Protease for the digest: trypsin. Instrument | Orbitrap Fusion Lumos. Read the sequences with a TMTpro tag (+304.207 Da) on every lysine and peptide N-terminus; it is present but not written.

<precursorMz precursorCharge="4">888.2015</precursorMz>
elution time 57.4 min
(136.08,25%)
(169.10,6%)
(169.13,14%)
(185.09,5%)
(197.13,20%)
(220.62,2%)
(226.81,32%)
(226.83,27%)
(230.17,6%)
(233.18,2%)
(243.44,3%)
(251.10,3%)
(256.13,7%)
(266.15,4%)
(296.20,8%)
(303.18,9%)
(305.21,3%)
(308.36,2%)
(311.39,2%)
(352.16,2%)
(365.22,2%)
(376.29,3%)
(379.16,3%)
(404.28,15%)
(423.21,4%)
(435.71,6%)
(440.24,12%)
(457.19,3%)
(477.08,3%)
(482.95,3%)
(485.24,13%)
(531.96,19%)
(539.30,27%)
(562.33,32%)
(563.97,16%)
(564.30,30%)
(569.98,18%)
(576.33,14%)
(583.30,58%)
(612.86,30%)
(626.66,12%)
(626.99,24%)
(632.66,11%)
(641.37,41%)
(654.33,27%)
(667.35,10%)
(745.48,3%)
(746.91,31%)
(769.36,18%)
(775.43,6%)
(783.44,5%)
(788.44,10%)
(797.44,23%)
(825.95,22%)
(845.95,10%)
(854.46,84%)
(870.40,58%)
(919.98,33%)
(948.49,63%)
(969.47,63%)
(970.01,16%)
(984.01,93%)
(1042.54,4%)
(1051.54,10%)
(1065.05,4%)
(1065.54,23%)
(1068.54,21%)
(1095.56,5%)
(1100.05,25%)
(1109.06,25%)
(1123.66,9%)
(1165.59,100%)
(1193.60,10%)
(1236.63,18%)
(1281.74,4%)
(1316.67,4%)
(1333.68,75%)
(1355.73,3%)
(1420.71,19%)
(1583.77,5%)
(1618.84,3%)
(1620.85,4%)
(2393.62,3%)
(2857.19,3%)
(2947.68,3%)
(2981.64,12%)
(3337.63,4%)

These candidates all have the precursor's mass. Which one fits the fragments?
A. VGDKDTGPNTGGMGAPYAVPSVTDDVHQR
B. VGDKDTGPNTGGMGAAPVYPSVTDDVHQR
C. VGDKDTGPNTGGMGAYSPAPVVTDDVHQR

C, namely VGDKDTGPNTGGMGAYSPAPVVTDDVHQR. Matched b and y ions: 25 for A, 25 for B and 33 for C.

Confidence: confident
What each peak is: {"136.08": "Y immonium", "169.10": "PA internal", "169.13": "PV-CO internal", "185.09": "SP internal", "197.13": "PV internal", "220.62": "y3^2", "251.10": "YS internal", "256.13": "TGP internal", "266.15": "PAP internal", "296.20": "PVV internal", "303.18": "y2", "305.21": "intact tag", "352.16": "DVH internal", "365.22": "PAPV internal", "376.29": "a1", "379.16": "GAYS internal", "404.28": "b1", "423.21": "y3-NH3", "435.71": "y7^2", "440.24": "y3", "485.24": "y8^2", "539.30": "y4", "562.33": "b5^2", "576.33": "b3", "583.30": "y10^2", "612.86": "b6^2", "641.37": "b7^2", "654.33": "y5", "667.35": "y12^2", "746.91": "b9^2", "769.36": "y6", "788.44": "b10-H2O^2", "797.44": "b10^2", "825.95": "b11^2", "845.95": "b12-NH3^2", "854.46": "b12^2", "870.40": "y7", "919.98": "b13^2", "948.49": "b14^2", "969.47": "y8", "984.01": "b15^2", "1065.54": "b16^2", "1068.54": "y9", "1100.05": "b17-H2O^2", "1109.06": "b17^2", "1123.66": "b5", "1165.59": "y10", "1236.63": "y11", "1333.68": "y12", "1420.71": "y13", "1583.77": "y14"}